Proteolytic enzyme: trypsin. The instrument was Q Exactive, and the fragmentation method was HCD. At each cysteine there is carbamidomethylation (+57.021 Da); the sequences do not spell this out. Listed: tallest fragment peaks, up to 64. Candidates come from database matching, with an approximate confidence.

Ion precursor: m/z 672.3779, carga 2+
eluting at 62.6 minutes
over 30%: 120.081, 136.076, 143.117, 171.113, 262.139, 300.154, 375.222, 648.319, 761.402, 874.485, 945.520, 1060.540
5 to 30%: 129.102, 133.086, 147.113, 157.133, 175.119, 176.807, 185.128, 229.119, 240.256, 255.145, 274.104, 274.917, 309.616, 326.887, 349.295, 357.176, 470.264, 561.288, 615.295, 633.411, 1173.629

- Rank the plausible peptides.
  1. GIIDAILSGEIDK (99%)

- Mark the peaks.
  y1-H2O at 129.102, a2 at 143.117, y1 at 147.113, internal AI-CO at 157.133, b2 at 171.113, internal AI at 185.128, internal ID at 229.119, y2 at 262.139, internal SGE at 274.104, internal IDA at 300.154, y3 at 375.222, b5 at 470.264, y5 at 561.288, y6 at 648.319, y7 at 761.402, y8 at 874.485, y9 at 945.520, y10 at 1060.540, y11 at 1173.629

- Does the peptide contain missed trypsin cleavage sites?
  None present.

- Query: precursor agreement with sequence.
  The theoretical m/z is 672.3745, which gives an error of +5.1 ppm.

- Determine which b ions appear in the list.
  b2 and b5.